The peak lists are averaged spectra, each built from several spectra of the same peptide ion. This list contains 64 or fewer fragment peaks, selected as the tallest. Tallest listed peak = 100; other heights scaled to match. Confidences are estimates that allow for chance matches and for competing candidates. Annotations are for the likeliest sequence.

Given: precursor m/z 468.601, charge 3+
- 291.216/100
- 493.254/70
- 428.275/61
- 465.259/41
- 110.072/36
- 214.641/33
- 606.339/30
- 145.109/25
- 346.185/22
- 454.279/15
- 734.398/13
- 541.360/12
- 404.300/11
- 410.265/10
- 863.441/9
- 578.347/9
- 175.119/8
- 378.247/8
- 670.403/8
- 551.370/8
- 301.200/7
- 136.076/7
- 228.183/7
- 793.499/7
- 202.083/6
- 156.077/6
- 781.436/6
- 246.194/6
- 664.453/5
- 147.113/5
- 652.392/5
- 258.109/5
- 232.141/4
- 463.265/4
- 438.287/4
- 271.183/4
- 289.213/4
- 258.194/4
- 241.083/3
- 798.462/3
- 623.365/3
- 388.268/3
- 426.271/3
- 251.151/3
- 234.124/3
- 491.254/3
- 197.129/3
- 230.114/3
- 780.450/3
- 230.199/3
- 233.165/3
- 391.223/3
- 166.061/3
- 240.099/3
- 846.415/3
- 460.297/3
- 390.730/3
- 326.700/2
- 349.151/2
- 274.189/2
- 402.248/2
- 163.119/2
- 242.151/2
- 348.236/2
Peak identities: y1 +K[iTRAQ4plex] at 291.216, y2 +H at 428.275, y2++ at 214.641, y3 +I at 541.360, y3++ at 271.183, y4 +E at 670.403, y5 +Q at 798.462, b1 +[iTRAQ4plex]-S at 232.141, b2 +N at 346.185, b3 +F at 493.254, b4 +I at 606.339, b5 +Q at 734.398, b6 +E at 863.441, y1-NH3 at 274.189, y2-H2O at 410.265, y4-H2O at 652.392, y4-H2O++ at 326.700, y5-H2O at 780.450, y5-NH3 at 781.436, y5-H2O++ at 390.730, y5-NH3++ at 391.223, b6-NH3 at 846.415, a3 at 465.259, a4 at 578.347, int QE-CO at 230.114, int QE-H2O at 240.099, int IQ at 242.151, int IH at 251.151, int QE at 258.109, Imm-H at 110.072, whole tag at 145.109
Likeliest peptide: [iTRAQ4plex]-SNFIQEIHK[iTRAQ4plex]
Estimated probability: 99%
Other contenders: nothing close
Residues the ladder does not order: none

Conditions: Sampled organism(s): Plasmodium falciparum. Fragmentation by HCD.